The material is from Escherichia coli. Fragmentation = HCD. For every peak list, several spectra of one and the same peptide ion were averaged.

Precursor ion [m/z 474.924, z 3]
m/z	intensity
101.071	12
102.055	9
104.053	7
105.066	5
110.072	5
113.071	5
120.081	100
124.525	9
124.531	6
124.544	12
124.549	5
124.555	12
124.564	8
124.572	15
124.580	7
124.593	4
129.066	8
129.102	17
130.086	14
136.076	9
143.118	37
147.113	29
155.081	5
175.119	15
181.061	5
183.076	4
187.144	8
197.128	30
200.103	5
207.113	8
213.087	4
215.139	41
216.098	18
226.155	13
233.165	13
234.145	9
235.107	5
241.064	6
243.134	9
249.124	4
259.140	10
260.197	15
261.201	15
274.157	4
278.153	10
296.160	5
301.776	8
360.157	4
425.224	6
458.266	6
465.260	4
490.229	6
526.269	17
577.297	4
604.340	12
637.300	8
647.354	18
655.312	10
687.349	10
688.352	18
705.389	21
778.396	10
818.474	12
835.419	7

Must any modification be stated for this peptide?
No, there is none to report.

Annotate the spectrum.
{"y1+ +K": 147.113, "y5+": 604.340, "y6+ +T": 705.389, "y7+ +L": 818.474, "b2+ +EI": 243.134, "y1-H2O+": 129.102, "y1-NH3+": 130.086, "y8-NH3++": 465.260, "a1+": 102.055, "a2+": 215.139, "Q immonium": 101.071, "F immonium": 120.081}

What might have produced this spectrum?
EIFSQLTEATRK, probability 99%

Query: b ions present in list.
b2.

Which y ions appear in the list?
y1, y5, y6 and y7.

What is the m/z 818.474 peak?
The annotation at m/z 818.474 is y7+, which stands for the last 7 residues (LTEATRK), charge 1+.

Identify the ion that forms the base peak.
The annotation at m/z 120.081 is F immonium, which stands for the immonium ion of phenylalanine.